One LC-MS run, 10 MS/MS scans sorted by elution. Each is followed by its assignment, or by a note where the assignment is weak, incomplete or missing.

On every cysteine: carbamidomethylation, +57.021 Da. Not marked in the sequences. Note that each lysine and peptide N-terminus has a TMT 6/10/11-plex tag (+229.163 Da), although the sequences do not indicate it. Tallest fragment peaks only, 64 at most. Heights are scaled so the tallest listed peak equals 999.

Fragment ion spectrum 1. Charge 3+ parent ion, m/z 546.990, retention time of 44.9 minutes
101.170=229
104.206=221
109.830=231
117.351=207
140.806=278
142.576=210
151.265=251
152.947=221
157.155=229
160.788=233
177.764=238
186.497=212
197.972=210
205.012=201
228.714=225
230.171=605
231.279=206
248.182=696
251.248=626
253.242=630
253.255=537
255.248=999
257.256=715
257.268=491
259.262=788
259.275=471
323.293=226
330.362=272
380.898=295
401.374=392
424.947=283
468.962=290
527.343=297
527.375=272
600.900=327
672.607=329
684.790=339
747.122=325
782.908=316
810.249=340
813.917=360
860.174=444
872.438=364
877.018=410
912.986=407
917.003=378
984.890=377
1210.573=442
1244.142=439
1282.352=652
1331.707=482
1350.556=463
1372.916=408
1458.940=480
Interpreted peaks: -
Match: not identified

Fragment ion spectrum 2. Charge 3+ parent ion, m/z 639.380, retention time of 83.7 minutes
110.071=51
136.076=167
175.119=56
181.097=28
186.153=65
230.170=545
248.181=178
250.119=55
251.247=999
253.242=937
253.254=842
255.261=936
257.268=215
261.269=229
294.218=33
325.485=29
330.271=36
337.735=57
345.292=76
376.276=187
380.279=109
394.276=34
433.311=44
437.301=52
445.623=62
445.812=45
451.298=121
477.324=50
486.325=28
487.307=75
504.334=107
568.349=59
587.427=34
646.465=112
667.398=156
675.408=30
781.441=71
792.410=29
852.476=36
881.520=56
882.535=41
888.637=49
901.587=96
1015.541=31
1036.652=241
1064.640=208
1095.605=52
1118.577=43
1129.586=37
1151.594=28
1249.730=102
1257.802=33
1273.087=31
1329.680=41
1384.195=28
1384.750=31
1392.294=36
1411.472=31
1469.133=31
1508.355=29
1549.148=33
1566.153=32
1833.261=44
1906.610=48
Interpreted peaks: 376.276 is y1 +K; 587.427 is b1 +K; 294.218 is b1^2+; 337.735 is b2^2+ +S; 394.276 is b3^2+ +I; 901.587 is b4 +N; 451.298 is b4^2+; 646.465 is a2; 230.170 is tag ion
Match: KSINAEDNPIK (35%)

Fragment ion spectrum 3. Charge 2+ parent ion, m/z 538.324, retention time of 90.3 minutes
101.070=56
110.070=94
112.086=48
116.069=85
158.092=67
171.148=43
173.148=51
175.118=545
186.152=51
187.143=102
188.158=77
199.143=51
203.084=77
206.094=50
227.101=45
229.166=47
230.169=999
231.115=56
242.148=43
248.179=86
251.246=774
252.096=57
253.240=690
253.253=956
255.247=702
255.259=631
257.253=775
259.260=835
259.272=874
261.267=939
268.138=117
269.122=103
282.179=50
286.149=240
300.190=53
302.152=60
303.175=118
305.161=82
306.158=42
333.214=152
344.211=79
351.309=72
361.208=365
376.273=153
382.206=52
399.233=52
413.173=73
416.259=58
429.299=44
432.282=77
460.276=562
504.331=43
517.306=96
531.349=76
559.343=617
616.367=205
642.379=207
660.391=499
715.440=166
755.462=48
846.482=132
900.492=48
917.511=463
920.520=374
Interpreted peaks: 175.118 is y1 +R; 303.175 is y2 +Q; 416.259 is y3 +I; 517.306 is y4 +T; 616.367 is y5 +V; 715.440 is y6 +V; 361.208 is b1 +M; 460.276 is b2 +V; 559.343 is b3 +V; 660.391 is b4 +T; 158.092 is y1-NH3; 286.149 is y2-NH3; 399.233 is y3-NH3; 642.379 is b4-H2O; 755.462 is b5-H2O; 333.214 is a1; 432.282 is a2; 531.349 is a3; 282.179 is int. VVT-H2O; 300.190 is int. VVT; 101.070 is Imm-Q; 112.086 is Imm-R-NH3; 230.169 is tag ion
Match: MVVTIQR (90%)
Explained intensity: 35%

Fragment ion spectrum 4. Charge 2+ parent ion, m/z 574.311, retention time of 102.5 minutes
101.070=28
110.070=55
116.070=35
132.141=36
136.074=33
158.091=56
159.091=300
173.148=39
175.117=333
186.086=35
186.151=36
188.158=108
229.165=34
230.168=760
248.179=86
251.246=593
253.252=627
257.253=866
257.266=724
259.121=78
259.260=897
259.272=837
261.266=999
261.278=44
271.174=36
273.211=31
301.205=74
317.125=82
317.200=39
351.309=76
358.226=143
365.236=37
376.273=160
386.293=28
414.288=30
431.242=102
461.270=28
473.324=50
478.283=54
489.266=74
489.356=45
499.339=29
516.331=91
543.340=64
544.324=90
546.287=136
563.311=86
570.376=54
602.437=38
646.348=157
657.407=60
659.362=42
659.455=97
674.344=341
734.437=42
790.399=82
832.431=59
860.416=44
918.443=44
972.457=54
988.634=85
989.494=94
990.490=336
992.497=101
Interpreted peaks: 175.117 is y1 +R; 659.362 is y5; 790.399 is y6 +M; 358.226 is b1 +Q; 489.266 is b2 +M; 546.287 is b3 +G; 674.344 is b4 +Q; 860.416 is b5 +W; 158.091 is y1-NH3; 271.174 is y2-NH3; 461.270 is a2; 646.348 is a4; 832.431 is a5; 101.070 is Imm-Q; 159.091 is Imm-W; 230.168 is tag ion
Match: QMGQWLR (85%)
Explained intensity: 24%

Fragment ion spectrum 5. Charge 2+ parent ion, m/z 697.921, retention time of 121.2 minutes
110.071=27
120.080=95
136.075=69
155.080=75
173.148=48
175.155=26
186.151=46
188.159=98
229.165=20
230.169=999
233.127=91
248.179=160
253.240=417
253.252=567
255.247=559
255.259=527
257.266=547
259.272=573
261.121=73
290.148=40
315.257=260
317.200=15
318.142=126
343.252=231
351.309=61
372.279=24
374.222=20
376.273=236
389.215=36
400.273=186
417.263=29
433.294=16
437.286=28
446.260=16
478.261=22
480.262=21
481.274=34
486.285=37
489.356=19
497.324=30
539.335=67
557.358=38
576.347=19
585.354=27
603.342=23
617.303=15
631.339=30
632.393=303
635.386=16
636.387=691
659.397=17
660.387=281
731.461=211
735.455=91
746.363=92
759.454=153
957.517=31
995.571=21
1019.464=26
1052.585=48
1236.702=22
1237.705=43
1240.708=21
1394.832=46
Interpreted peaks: 376.273 is y1 +K; 539.335 is y2 +Y; 636.387 is y3 +P; 735.455 is y4 +V; 995.571 is y6 +PY; 1052.585 is y7 +G; 343.252 is b1 +L; 400.273 is b2 +G; 497.324 is b3 +P; 660.387 is b4 +Y; 759.454 is b5 +V; 315.257 is a1; 372.279 is a2; 632.393 is a4; 731.461 is a5; 1394.832 is precursor; 318.142 is int. GPY; 136.075 is Imm-Y; 230.169 is tag ion
Match: LGPYVPYK (90%)
Explained intensity: 46%

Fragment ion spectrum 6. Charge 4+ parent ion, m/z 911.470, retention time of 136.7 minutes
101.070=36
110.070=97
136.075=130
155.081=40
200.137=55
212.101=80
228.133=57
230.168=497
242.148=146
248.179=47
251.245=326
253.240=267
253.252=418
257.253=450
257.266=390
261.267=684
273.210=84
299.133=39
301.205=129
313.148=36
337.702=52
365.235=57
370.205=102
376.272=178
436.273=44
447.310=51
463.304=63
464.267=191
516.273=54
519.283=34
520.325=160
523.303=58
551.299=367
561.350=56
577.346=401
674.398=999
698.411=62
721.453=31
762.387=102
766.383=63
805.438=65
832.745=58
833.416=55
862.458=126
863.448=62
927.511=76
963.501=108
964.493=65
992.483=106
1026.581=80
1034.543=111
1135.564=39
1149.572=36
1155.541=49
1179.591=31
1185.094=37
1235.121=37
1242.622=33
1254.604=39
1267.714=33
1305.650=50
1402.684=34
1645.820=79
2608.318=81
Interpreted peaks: -
Match: unidentified

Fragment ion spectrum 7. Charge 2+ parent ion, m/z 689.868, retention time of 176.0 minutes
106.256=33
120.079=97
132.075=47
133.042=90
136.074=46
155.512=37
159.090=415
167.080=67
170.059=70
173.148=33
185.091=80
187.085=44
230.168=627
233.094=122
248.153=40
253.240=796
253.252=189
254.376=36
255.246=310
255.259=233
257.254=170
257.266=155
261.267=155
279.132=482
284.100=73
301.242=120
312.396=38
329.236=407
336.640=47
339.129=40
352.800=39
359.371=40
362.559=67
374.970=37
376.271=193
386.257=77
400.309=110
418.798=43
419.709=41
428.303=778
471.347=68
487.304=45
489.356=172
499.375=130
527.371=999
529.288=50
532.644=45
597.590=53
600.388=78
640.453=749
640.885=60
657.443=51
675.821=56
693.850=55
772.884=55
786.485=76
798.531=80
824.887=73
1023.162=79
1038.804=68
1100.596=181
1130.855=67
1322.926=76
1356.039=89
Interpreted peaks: -
Match: unassigned

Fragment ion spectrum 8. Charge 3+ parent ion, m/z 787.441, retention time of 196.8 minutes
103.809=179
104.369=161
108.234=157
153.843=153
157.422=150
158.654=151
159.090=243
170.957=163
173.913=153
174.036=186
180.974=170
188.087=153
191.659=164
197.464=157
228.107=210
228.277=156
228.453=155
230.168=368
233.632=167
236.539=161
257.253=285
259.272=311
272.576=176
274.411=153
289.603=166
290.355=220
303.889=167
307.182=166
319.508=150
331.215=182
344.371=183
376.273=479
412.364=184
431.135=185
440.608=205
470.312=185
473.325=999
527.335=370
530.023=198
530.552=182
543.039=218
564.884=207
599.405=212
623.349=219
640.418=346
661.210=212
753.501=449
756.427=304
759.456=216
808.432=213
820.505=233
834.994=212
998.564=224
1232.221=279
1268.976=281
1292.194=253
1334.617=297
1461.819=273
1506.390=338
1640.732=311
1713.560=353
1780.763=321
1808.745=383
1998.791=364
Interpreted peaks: 376.273 is y1 +K; 473.325 is y2 +P; 331.215 is b1 +T; 527.335 is b3 +PV; 640.418 is b4 +L; 753.501 is b5 +L; 159.090 is Imm-W; 230.168 is tag ion
Match: TPVLLYSAVNDWLADPK (75%)

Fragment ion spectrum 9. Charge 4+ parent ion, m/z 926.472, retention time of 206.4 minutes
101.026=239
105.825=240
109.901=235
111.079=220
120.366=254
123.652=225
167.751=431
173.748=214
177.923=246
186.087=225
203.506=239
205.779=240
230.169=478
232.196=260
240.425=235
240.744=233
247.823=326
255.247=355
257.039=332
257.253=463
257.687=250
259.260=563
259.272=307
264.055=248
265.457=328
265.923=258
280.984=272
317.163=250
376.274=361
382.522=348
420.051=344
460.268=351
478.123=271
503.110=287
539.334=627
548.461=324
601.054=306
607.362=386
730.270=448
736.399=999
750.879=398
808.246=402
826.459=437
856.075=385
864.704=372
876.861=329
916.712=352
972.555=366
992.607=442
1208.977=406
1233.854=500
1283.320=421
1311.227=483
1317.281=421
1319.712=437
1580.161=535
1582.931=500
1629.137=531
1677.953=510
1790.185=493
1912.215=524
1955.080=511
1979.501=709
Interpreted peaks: -
Match: unknown

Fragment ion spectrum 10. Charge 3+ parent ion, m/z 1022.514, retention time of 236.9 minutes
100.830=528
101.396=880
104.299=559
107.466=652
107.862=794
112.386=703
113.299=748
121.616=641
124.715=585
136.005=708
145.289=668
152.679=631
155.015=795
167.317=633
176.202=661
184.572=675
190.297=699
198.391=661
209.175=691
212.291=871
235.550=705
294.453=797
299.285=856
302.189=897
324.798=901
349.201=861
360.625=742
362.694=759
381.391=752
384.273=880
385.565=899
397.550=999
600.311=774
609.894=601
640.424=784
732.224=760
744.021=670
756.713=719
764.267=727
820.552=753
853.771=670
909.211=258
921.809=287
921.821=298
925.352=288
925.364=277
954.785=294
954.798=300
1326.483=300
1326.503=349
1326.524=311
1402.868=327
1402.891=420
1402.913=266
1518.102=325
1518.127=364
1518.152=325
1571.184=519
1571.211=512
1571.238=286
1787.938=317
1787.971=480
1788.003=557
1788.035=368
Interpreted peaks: -
Match: not identified

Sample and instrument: The sample comes from Mytilus galloprovincialis. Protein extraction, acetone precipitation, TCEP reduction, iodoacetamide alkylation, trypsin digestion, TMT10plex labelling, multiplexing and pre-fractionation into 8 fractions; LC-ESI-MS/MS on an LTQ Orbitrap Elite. Sample conditions: material: oocytes; multiplexed conditions: seawater control, DMSO 1.5 M, ethylene glycol 1.5 M, each cryoprotectant with flash freezing or monitored slow freezing; fraction: 7. The protease used was trypsin. Measurements were performed with LTQ Orbitrap Elite as the instrument.